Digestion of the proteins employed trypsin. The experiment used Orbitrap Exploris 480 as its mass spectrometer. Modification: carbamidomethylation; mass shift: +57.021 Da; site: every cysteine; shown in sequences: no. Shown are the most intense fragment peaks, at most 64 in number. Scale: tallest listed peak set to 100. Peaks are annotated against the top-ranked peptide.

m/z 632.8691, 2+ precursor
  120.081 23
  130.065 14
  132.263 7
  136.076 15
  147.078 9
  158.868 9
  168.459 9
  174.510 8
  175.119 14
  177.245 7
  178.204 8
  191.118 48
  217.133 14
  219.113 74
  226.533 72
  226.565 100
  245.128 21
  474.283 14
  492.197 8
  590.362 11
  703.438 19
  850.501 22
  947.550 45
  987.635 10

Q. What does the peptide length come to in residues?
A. The peptide is 11 residues long.

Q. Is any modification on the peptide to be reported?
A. None.

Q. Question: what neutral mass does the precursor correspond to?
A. The expression (m/z − 1.00728) × 2 evaluates to 1263.724 Da.

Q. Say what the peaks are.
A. y5 (590.36); y6 (703.44); y7 (850.50); y8 (947.55); y8++ (474.28); b2 (219.11); a2 (191.12); PF-CO internal (217.13); PF internal (245.13); imm(F) (120.08)

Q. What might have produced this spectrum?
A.
- AFVPFITQLTK (prob. 0.99)

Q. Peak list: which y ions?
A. y5, y6, y7 and y8.

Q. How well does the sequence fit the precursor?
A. Calc. m/z 632.8686, error +0.7 ppm.